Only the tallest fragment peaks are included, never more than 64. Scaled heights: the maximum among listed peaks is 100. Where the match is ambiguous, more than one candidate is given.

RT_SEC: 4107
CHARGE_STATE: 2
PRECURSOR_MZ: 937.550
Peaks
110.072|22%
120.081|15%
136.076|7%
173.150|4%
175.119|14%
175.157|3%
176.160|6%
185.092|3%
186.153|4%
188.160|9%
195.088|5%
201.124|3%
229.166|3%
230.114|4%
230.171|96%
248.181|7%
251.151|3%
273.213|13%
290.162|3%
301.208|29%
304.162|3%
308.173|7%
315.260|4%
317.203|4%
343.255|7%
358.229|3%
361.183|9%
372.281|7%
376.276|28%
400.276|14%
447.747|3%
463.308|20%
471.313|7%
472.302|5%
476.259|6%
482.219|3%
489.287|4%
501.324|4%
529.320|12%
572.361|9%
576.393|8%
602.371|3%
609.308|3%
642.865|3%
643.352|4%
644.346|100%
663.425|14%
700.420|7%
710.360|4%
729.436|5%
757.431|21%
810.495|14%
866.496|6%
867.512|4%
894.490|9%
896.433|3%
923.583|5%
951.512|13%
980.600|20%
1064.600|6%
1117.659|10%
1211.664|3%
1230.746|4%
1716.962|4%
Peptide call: [TMT6plex]-AVEDIHGLFSLSK[TMT6plex]
How sure: 0.99
Alternatives: nothing close
Modified residues: a TMT 6/10/11-plex tag on the N-terminus and a TMT 6/10/11-plex tag on K13 | Molecular formula: C80[13C]8H142N18[15N]2O24 | Calculated monoisotopic mass: 1873.0715 Da | Explained intensity: 76% | Cleavages seen: 12 of 12 | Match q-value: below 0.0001 | Taxon: Mus musculus | Precursor neutral mass: 1873.085 Da | Residues whose order the peaks leave open: none
Fragment assignments: 644.346: b4; 230.171: cleaved tag; 301.208: b1; 376.276: y1; 110.072: H immonium; 757.431: b5; 463.308: y2; 980.600: y7; 120.081: F immonium; 400.276: b2; 663.425: y4; 810.495: y5; 273.213: a1; 951.512: b7; 529.320: b3; 1117.659: y8; 894.490: b6; 576.393: y3; 372.281: a2; 308.173: IHG internal; 866.496: a6; 476.259: b7^2; 1064.600: b8; 729.436: a5; 195.088: HG internal; 923.583: y6; 501.324: a3; 1230.746: y9; 447.747: b6^2; 1211.664: b9; 201.124: SL internal; 251.151: IH internal
Likely co-fragmented peptide: [TMT6plex]-SYETWIGVYTAK[TMT6plex] (2+), giving 609.308: b3; 710.360: b4; 867.512: y6; 896.433: b5

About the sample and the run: Sample: Mus musculus. Sample details: material: skeletal muscle. The protease used was trypsin. The instrument was Q Exactive HF.